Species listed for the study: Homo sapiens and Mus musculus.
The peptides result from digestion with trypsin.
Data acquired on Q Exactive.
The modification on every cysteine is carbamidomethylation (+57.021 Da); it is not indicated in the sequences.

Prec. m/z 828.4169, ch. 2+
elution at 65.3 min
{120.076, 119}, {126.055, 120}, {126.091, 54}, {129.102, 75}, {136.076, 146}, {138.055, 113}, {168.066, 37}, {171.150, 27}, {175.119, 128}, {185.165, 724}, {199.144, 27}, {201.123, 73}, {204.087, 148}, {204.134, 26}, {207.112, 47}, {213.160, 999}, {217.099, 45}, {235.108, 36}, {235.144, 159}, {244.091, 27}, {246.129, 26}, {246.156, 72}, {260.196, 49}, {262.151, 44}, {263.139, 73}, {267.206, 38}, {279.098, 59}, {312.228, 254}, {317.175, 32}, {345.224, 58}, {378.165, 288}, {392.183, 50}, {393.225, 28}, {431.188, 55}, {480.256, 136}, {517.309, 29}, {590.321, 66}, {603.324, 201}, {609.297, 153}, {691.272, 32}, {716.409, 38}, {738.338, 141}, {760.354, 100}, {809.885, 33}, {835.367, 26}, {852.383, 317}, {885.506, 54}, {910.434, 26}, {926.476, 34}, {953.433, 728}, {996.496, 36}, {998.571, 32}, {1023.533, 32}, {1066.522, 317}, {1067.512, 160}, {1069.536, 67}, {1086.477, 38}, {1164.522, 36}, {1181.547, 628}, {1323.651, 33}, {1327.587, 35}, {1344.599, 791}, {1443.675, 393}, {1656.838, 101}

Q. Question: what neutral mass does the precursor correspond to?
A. 1654.819 Da, where the mass equals 2 times (m/z − 1.00728).

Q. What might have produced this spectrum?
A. IVVYDITNEESFAR - 99%

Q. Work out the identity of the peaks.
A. immonium Y = 136.076, internal VV-CO = 171.150, y1 = 175.119, a2 = 185.165, internal VV = 199.144, internal SF-CO = 207.112, b2 = 213.160, internal SF-H2O = 217.099, internal SF = 235.108, internal VY-CO = 235.144, internal NE = 244.091, y2 = 246.156, internal VY = 263.139, internal YD = 279.098, b3 = 312.228, internal VYD = 378.165, internal YDI = 392.183, y3 = 393.225, y4 = 480.256, b5 = 590.321, y5 = 609.297, y6 = 738.338, y7-NH3 = 835.367, y7 = 852.383, y8 = 953.433, y9 = 1066.522, y10-NH3 = 1164.522, y10 = 1181.547, y11-NH3 = 1327.587, y11 = 1344.599, y12 = 1443.675

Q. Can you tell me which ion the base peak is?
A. The ion b2 accounts for m/z 213.160: the first 2 residues (IV), charge 1+.

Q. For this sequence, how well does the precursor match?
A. The mass error is -0.6 ppm, as the calculated m/z is 828.4174.

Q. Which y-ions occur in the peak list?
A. y1, y2, y3, y4, y5, y6, y7, y8, y9, y10, y11 and y12.

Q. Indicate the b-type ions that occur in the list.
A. b2, b3 and b5.